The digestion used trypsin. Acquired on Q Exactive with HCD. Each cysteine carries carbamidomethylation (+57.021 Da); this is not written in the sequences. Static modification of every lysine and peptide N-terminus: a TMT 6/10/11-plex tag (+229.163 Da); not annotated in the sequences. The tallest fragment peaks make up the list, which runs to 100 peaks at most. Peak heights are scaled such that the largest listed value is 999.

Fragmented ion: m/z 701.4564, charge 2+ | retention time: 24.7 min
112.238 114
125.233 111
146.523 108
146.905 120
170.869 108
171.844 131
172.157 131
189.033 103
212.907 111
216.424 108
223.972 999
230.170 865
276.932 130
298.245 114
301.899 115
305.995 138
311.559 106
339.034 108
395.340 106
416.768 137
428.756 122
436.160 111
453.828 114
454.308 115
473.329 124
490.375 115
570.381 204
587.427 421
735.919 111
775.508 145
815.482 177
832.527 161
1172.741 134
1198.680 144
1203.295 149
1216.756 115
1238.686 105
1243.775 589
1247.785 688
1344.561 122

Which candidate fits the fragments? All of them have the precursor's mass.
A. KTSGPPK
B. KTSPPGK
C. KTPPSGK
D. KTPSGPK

Selected: A, KTSGPPK. Match counts for b and y ions: 7 for A, 3 for B, 2 for C and 3 for D.

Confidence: 85%
Marked peaks: tag ion = 230.17, b(4) 2+ = 416.77, y(2) = 473.33, y(3) = 570.38, b(1) = 587.43, b(3) = 775.51, y(6) = 815.48, b(4) = 832.53